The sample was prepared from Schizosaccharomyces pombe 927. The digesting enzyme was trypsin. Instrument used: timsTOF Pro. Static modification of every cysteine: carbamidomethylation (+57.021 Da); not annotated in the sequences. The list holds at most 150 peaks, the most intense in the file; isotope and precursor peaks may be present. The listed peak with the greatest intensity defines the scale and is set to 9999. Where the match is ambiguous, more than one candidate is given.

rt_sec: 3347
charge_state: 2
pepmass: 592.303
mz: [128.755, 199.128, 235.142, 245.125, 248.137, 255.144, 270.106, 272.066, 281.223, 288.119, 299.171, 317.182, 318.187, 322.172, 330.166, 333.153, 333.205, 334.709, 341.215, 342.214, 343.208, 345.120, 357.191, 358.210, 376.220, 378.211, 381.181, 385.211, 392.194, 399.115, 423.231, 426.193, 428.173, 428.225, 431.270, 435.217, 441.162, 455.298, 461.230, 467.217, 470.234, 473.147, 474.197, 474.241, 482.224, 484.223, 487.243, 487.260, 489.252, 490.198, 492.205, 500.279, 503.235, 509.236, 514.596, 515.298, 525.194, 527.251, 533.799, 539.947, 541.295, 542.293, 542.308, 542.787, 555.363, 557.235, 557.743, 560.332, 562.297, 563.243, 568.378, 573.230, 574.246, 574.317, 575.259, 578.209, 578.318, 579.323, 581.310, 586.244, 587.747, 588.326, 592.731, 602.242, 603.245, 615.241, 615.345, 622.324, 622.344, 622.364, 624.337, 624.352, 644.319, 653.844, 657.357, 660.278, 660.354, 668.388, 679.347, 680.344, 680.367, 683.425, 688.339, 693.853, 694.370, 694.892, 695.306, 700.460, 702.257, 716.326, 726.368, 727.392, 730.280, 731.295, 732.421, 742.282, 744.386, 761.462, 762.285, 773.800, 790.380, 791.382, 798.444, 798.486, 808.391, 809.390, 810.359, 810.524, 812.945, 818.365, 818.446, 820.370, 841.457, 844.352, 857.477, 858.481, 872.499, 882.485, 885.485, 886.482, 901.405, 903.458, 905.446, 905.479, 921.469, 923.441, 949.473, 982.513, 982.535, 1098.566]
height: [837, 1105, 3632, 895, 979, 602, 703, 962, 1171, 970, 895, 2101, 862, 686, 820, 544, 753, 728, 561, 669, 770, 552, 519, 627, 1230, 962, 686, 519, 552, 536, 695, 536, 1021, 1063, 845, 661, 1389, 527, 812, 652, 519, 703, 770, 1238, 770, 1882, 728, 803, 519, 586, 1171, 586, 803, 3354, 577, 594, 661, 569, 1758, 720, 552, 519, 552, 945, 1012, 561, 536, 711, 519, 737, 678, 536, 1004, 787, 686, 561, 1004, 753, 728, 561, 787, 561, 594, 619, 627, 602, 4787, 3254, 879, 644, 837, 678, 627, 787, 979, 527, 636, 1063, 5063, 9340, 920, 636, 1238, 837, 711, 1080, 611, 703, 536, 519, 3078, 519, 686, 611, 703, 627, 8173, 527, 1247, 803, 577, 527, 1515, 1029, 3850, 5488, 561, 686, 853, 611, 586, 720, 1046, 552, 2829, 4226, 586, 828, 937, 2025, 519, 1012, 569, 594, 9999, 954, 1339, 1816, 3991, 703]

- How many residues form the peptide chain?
  The peptide is 10 residues long.

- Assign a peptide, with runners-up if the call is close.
  YVLEGLQM[Oxidation]SK (99%)

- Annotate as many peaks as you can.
  381.181 y3 | 509.236 y4 | 622.324 y5 | 679.347 y6 | 808.391 y7 | 921.469 y8 | 461.230 y8++ | 376.220 b3 | 562.297 b5 | 317.182 y3-CH4SO | 492.205 y4-NH3 | 615.345 y6-CH4SO | 744.386 y7-CH4SO | 790.380 y7-H2O | 857.477 y8-CH4SO | 903.458 y8-H2O | 245.125 b2-H2O | 358.210 b3-H2O | 487.260 b4-H2O | 657.357 b6-H2O | 235.142 a2 | 299.171 int GLQ | 318.187 y3-CH4SO isotope | 791.382 y7-H2O isotope

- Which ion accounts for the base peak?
  m/z 921.469 is y8: the last 8 residues (LEGLQMSK), charge 1+.

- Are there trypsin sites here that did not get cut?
  Count: 0.

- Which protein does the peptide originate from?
  Uncharacterized protein C18B11.03c (SPAC18B11.03c, Q09710), residues 146 to 155.